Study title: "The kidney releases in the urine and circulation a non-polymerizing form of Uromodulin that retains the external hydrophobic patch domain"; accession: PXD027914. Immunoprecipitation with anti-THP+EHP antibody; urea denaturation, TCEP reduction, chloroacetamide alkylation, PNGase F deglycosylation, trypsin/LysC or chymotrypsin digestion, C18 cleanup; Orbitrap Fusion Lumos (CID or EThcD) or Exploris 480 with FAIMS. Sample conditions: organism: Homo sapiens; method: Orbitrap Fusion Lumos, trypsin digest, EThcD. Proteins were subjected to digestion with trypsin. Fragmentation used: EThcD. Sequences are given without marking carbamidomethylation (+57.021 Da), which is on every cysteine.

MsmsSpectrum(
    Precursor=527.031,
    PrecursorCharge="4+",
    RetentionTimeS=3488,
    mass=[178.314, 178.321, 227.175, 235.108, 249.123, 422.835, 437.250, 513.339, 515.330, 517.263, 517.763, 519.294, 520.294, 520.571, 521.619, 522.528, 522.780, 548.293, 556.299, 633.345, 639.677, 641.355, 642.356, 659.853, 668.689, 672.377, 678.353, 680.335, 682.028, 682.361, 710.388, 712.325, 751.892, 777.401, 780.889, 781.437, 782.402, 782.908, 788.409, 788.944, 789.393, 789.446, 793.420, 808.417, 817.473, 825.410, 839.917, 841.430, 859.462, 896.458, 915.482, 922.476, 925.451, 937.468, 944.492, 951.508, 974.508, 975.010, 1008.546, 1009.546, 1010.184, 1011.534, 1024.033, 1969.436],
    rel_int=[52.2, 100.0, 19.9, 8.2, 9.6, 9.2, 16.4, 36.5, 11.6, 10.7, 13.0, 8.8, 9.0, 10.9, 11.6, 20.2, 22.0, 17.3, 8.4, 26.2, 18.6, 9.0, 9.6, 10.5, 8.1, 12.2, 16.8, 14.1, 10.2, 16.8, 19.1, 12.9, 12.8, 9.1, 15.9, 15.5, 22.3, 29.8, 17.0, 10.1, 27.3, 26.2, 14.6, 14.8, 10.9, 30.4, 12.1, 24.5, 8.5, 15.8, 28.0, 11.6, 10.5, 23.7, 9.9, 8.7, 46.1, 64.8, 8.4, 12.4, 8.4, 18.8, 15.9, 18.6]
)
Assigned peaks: 517.263 -> b(10)-H2O^2, 517.763 -> b(10)-H2O^2 isotope, 522.528 -> prec-H2O^4, 522.780 -> prec-H2O^4 isotope, 548.293 -> z(10)^2, 556.299 -> y(10)^2, 633.345 -> z(12)^2, 639.677 -> y(17)^3, 641.355 -> y(12)^2, 659.853 -> c(12)^2, 668.689 -> y(18)^3, 782.402 -> c(15)^2, 782.908 -> c(15)^2 isotope, 788.409 -> z(7), 839.917 -> c(16)^2, 841.430 -> c(7), 859.462 -> y(15)^2, 896.458 -> c(17)^2, 915.482 -> z(16)^2, 974.508 -> c(18)^2, 975.010 -> c(18)^2 isotope, 1011.534 -> c(9)
Ranked matches:
- TSAQWLHAVGIHSASDLRR, probability 0.99
PTMs: none
Chemical formula: C91H145N31O27
Calculated monoisotopic mass: 2104.0926 Da
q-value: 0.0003
Measured neutral mass: 2104.095 Da
Order not fixed by the main ion series: W5-H7, A8-V9, G10-H12, S13-S15